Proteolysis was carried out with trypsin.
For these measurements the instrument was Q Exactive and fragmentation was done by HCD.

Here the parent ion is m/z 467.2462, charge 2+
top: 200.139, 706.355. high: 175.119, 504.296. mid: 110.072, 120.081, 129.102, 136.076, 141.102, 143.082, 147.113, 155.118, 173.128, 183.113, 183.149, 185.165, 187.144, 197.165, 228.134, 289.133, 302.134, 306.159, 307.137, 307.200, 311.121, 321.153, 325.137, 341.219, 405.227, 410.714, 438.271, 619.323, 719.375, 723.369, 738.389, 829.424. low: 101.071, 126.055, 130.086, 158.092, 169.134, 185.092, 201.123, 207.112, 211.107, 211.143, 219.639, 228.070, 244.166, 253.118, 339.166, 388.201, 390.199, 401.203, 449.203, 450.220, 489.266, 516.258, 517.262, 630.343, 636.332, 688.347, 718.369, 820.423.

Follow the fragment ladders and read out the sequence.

The precursor's neutral mass is 932.478 Da, given m/z 467.2462 and charge 2+.

Here is the y series, read from the C-terminus and starting from water plus a proton (19.018):
y1 175.119: +156.101 = R
y2 306.159: +131.040 = M
y3 405.227: +99.068 = V
y4 504.296: +99.069 = V
y5 619.323: +115.027 = D
y6 706.355: +87.032 = S
Step from the final y ion to the whole peptide (MH+): 227.13 = a gap, perhaps A + R, or L/I + N, or Q + V

From these steps alone: [227.13]SDVVMR.

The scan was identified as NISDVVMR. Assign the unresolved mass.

NI accounts for the 227.13 gap (calc. 227.127).
Whole peptide: calculated 932.475 Da, measured 932.478.

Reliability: 99%
Annotated peaks: y1-NH3+ at 158.092, int(IS-CO) at 173.128, y1+ at 175.119, int(IS-H2O) at 183.113, a2+ at 200.139, int(IS) at 201.123, b2-NH3+ at 211.107, b2+ at 228.134, y2-NH3+ at 289.133, int(SDV) at 302.134, y2+ at 306.159, y3-NH3+ at 388.201, int(SDVV) at 401.203, y3+ at 405.227, y4+ at 504.296, y5+ at 619.323, y6-H2O+ at 688.347, y6+ at 706.355